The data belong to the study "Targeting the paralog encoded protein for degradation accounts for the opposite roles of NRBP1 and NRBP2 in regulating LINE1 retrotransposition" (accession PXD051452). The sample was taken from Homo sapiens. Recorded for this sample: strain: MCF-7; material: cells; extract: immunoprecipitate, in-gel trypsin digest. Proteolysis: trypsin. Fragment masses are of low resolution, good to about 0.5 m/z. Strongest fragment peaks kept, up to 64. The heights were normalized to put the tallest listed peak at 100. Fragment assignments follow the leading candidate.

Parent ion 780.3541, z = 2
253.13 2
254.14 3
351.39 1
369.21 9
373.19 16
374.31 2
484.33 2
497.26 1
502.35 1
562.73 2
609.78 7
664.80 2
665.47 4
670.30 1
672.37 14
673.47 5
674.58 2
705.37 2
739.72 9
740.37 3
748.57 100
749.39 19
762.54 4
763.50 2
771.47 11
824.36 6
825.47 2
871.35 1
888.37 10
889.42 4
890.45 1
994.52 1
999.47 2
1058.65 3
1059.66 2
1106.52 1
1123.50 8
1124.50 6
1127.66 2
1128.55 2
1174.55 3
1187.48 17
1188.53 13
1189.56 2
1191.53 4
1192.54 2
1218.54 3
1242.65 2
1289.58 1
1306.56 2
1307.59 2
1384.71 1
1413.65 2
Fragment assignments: 373.19 -> y3 | 672.37 -> y6 | 1191.53 -> y10 | 1306.56 -> y11 | 254.14 -> b2 | 369.21 -> b3 | 497.26 -> b4 | 888.37 -> b7 | 1058.65 -> b9 | 1187.48 -> b10 | 1413.65 -> b12 | 1174.55 -> y10-NH3 | 871.35 -> b7-NH3 | 771.47 -> precursor-H2O(2+) | 374.31 -> y3 M+1 | 673.47 -> y6 M+1 | 889.42 -> b7 M+1 | 1059.66 -> b9 M+1 | 1188.53 -> b10 M+1 | 1192.54 -> y10 M+1
Rank 1: RPDQM(ox)EDGLEPEK
Estimated probability: 0.99
Mods: oxidation on M5; Formula: C63H102N18O26S; Error: +0.2 ppm; Explained intensity: 38%; Cleavages seen: 7 of 12; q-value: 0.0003; From protein: Kinesin-like protein KIFC1 (KIFC1, Q9BW19); Protein positions: 38-50; Neutral mass: 1558.694 Da